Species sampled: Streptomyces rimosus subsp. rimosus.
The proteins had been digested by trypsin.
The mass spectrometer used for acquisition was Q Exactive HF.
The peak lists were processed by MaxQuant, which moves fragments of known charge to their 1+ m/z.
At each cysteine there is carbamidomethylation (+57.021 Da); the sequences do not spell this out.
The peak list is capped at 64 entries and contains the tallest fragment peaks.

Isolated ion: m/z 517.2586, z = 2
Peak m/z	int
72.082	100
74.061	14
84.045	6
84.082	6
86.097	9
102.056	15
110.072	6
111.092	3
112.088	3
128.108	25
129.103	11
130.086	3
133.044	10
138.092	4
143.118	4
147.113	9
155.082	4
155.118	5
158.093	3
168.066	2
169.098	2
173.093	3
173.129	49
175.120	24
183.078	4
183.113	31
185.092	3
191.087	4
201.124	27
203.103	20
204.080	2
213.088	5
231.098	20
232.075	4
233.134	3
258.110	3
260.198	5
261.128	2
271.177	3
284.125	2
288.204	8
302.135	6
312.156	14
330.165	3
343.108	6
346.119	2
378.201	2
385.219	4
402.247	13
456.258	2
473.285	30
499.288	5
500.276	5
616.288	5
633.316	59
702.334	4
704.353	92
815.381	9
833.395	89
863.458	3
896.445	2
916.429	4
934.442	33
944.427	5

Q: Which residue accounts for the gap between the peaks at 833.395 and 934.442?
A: The peaks are 101.047 apart, matching threonine (T) with residue mass 101.048.

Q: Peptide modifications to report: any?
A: Modifications to report: none.

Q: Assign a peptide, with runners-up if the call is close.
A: VTEACANLR
Assignment confidence: 0.99

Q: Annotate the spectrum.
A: 175.120 (y1), 288.204 (y2), 402.247 (y3), 473.285 (y4), 633.316 (y5), 704.353 (y6), 833.395 (y7), 934.442 (y8), 201.124 (b2), 330.165 (b3), 158.093 (y1-NH3), 271.177 (y2-NH3), 385.219 (y3-NH3), 456.258 (y4-NH3), 616.288 (y5-NH3), 815.381 (y7-H2O), 916.429 (y8-H2O), 183.113 (b2-H2O), 312.156 (b3-H2O), 173.129 (a2), 203.103 (internal TE-CO), 204.080 (internal AC-CO), 213.088 (internal TE-H2O), 231.098 (internal TE), 232.075 (internal AC), 284.125 (internal TEA-H2O), 302.135 (internal TEA), 346.119 (internal CAN), 72.082 (V immonium), 74.061 (T immonium), 84.045 (E-H2O immonium), 86.097 (L/I immonium), 102.056 (E immonium), 112.088 (R-NH3 immonium), 133.044 (C(cam) immonium)

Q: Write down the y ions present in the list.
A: y1, y2, y3, y4, y5, y6, y7 and y8.